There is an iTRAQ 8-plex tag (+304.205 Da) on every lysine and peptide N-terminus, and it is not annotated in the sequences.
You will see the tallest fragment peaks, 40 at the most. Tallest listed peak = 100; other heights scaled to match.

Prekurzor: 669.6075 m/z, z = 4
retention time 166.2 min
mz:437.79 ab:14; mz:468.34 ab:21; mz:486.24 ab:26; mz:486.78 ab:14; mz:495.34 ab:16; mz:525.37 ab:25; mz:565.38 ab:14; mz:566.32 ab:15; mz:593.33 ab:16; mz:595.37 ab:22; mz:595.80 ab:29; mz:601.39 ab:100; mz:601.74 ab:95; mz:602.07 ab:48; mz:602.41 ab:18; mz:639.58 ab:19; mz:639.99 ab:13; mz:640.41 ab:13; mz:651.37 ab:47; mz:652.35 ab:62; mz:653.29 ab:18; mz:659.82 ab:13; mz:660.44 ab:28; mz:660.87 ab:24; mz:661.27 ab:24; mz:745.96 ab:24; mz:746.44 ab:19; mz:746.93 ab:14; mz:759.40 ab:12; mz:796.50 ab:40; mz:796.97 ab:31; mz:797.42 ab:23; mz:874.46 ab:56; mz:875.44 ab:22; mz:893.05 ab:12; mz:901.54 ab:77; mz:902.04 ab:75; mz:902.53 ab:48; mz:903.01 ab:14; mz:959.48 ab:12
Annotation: 745.96 = y12++, 796.50 = y13++ +T, 901.54 = y15++ +PL, 601.39 = y15+++, 959.48 = y16++ +D, 639.99 = y16+++, 468.34 = b1 +Y, 525.37 = b2 +G, 759.40 = b4 +FS, 874.46 = b5 +D, 875.44 = b5 M+1
Likeliest peptide: YGFSDPLTFNSVVELINHYR (prob. 85%)
Modifications: only the fixed ones; Elemental formula: C117[13C]7H183N30[15N]O35; Calculated mass: 2674.3698 Da; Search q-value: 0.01; Protein: Phosphatidylinositol 3-kinase regulatory subunit alpha (Pik3r1, P26450); Location: 390-409; Stretches of unproven order: F3-S4, P6-L7, F9-R20

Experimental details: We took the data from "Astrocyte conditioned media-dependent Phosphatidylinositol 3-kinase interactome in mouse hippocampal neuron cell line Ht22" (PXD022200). Taxonomy: Mus musculus. The study asks which proteins bind neuronal PI3K in response to astrocyte-secreted signals. Recorded for this sample: strain: Ht22; material: cells; extract: PI3K p85 immunoprecipitate; mixed channels: astrocyte conditioned media x3, cell-free media x3, blocking-peptide negative control. The sample was digested using trypsin. The mass spectrometer used was Orbitrap Fusion, with CID as the fragmentation method. Fragments were measured at unit resolution, so match them within 0.5 m/z.